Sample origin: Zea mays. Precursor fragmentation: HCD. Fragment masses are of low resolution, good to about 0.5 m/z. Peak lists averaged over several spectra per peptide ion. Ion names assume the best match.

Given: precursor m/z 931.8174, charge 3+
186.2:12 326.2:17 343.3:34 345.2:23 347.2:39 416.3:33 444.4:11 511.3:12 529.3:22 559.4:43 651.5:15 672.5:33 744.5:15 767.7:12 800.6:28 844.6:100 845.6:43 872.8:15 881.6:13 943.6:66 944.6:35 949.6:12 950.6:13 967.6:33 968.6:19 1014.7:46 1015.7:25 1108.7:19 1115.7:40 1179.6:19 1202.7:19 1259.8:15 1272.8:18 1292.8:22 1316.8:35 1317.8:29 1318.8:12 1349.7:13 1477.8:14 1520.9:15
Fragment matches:
ion	m/z
y_3+	347.2
y_5+	559.4
y_6+	672.5
y_8+	844.6
y_9+	943.6
y_10+	1014.7
y_11+	1115.7
y_12+	1202.7
y_13+	1259.8
y_14+	1316.8
b_3+	345.2
b_4+	416.3
b_5+	529.3
b_9+	967.6
b_11+	1179.6
b_12+	1292.8
b_13+	1349.7
b_14+	1477.8
b_15++	767.7
b_5-H2O+	511.3
b_9-H2O+	949.6
b_9-NH3+	950.6
b_18-H2O++	881.6
b_26-H2O++	1272.8
y_8+ M+1	845.6
y_9+ M+1	944.6
b_9+ M+1	968.6
y_10+ M+1	1015.7
y_14+ M+1	1317.8
Putative peptide: TDQAILSHTPDLGQGGSTAVTAILVN(+0.98)GR (99%)
Modified residues: deamidation on N26
Molecular formula: C118H197N35O43
Monoisotopic mass: 2792.4305 Da
Share of listed intensity explained: 81%
Cleavages seen: 17 of 27
Order not shown by the fragments: T1-Q3, L6-T9, P10-D11, T21-A22, L24-V25, N26-R28